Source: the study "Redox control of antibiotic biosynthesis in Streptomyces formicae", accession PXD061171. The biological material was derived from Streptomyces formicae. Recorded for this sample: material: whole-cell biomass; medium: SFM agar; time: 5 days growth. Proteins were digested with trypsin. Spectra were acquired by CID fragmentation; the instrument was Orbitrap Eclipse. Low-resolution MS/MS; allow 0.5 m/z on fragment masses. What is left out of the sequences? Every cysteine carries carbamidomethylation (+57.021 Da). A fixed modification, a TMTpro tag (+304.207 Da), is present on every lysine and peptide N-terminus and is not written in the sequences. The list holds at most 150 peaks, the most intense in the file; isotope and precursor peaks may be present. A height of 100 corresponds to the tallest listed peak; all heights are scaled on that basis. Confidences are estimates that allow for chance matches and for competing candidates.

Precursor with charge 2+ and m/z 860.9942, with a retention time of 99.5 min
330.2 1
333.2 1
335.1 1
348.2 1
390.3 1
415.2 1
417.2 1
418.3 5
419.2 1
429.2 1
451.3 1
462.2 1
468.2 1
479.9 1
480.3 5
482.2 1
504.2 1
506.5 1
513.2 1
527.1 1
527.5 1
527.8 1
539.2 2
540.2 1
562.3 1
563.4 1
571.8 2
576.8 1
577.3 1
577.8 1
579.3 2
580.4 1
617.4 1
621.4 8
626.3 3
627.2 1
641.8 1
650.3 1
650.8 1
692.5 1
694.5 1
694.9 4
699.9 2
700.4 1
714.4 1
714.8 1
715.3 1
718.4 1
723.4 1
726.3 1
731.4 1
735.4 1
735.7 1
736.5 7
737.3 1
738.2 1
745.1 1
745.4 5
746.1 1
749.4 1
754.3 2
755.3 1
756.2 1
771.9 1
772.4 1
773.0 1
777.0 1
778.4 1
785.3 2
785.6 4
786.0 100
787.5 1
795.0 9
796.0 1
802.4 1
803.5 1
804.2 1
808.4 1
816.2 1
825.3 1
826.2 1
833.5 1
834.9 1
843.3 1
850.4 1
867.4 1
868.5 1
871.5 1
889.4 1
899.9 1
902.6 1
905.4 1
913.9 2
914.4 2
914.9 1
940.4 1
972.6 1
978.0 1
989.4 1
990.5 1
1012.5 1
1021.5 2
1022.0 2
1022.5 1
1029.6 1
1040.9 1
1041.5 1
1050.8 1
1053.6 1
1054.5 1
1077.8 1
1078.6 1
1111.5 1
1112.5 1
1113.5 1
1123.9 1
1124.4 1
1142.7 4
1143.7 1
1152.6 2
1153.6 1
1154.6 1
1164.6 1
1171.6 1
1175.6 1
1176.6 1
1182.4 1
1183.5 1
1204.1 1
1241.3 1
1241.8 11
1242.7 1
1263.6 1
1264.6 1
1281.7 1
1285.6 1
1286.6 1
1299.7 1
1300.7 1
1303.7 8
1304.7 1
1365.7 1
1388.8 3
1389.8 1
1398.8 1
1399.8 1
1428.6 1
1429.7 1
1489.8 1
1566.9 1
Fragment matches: 480.3 -> y4, 1303.7 -> y12, 418.3 -> b1, 1142.7 -> b8, 1241.8 -> b9, 1388.8 -> b10, 795.0 -> b12++, 626.3 -> b3-NH3, 419.2 -> b1 13C, 627.2 -> b3-NH3 13C, 1143.7 -> b8 13C, 1242.7 -> b9 13C, 1304.7 -> y12 13C, 1389.8 -> b10 13C
Ranking:
1. IPQEVTGLVFTVN [99%]
Elemental formula: C73[13C]7H130N16[15N]2O23
Precursor error: +0.4 ppm
Cleavages seen: 5 of 12
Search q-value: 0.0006
Source protein: Tellurium resistance protein TerD (KY5_1814, A0A291Q5E9)
Measured neutral mass: 1719.974 Da